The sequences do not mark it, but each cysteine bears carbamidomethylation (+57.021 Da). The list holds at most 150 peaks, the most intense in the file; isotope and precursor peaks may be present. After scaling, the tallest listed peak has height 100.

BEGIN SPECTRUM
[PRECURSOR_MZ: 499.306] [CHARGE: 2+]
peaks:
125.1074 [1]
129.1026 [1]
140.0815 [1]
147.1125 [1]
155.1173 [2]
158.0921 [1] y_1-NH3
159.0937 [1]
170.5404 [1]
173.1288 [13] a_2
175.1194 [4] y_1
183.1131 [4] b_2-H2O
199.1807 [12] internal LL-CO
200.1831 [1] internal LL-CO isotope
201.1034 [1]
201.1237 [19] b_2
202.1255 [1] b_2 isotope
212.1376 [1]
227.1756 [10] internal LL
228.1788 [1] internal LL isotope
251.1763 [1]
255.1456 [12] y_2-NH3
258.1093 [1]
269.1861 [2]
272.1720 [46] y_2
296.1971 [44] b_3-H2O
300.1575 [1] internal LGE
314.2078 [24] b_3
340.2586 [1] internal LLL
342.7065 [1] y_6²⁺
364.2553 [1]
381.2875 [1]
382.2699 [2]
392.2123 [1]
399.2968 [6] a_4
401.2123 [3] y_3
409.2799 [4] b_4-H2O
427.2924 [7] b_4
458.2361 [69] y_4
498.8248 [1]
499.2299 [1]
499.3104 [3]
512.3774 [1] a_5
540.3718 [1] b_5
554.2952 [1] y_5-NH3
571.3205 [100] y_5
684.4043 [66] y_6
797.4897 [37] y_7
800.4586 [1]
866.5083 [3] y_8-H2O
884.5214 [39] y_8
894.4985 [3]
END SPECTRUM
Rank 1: LSLLLGEPR - very high
PTMs: none
Chemical formula: C45H80N12O13
Calculated mass: 996.5968 Da
Order taken from the database: none

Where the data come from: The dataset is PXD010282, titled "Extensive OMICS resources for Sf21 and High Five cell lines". Organisms in this study: Spodoptera frugiperda and Trichoplusia ni. Enzymatic digestion was performed using trypsin. Multiply charged fragments may be listed at their singly charged m/z, since the data were charge-deconvoluted.